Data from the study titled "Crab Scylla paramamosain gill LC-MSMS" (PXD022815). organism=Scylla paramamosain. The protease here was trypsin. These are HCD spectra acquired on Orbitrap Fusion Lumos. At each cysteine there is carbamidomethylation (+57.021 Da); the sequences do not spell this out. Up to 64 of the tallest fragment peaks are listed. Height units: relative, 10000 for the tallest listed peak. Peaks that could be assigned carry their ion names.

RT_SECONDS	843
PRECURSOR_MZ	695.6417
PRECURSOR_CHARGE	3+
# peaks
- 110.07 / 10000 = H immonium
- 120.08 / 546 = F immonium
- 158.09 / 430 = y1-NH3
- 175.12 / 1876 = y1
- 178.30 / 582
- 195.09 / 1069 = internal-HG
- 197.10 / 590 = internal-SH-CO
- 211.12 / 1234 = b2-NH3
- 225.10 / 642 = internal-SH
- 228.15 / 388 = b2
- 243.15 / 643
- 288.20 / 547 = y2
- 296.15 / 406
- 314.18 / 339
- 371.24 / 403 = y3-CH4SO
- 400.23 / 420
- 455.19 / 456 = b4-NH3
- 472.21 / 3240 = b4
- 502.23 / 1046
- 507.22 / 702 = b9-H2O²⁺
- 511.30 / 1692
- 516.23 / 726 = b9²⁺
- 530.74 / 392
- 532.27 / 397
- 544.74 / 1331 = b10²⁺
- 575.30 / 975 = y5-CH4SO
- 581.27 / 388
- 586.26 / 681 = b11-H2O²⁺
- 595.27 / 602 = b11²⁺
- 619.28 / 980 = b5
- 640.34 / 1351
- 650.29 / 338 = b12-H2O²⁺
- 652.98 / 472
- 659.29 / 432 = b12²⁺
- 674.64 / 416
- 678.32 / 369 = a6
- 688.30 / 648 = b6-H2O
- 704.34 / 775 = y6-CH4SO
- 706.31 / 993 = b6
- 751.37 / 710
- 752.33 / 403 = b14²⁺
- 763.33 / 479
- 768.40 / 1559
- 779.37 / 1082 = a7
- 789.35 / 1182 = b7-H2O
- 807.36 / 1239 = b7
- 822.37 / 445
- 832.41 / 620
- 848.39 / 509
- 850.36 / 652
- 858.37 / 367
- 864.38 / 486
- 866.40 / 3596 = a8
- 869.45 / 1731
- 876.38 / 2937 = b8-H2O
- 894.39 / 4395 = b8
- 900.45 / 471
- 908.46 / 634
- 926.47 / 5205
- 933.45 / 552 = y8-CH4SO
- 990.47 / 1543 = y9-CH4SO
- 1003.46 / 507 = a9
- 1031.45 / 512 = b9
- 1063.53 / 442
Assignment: AREDFSTSHGTQEGM(+15.99)M(+15.99)IR, probability 99%
Mods: oxidation on M15 and oxidation on M16; Formula: C83H133N27O32S2; Monoisotopic mass: 2083.9051 Da; Mass error: -0.9 ppm; Explained intensity: 68%; Backbone bonds with an ion: 13 of 17; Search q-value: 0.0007